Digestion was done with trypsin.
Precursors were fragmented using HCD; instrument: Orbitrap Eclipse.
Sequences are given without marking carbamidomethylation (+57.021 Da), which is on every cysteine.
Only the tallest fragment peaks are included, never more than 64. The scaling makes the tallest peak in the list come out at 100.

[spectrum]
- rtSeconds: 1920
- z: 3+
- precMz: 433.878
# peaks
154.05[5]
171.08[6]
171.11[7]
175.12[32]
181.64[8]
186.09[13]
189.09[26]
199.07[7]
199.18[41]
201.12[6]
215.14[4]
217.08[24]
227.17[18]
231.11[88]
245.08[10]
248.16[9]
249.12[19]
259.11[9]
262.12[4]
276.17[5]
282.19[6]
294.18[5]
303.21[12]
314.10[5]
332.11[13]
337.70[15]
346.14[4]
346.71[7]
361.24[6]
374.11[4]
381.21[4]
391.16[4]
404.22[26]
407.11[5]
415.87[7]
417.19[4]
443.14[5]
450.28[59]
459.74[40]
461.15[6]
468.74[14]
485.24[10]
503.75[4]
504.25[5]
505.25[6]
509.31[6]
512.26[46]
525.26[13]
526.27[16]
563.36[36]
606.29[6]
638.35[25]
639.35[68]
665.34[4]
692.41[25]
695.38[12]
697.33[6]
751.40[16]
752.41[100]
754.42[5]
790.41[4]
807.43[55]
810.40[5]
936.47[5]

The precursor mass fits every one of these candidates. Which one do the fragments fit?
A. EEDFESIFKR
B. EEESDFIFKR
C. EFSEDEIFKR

C: EFSEDEIFKR.

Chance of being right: 99%
Labelled peaks: 175.12 (y1+), 249.12 (a2+), 259.11 (b2-H2O+), 282.19 (y4++), 303.21 (y2+), 314.10 (int SED-H2O), 332.11 (int SED), 337.70 (y5-H2O++), 346.14 (b3-H2O+), 346.71 (y5++), 404.22 (y6++), 450.28 (y3+), 459.74 (y7-H2O++), 461.15 (int SEDE), 468.74 (y7++), 512.26 (y8++), 563.36 (y4+), 692.41 (y5+), 790.41 (y6-NH3+), 807.43 (y6+), 936.47 (y7+)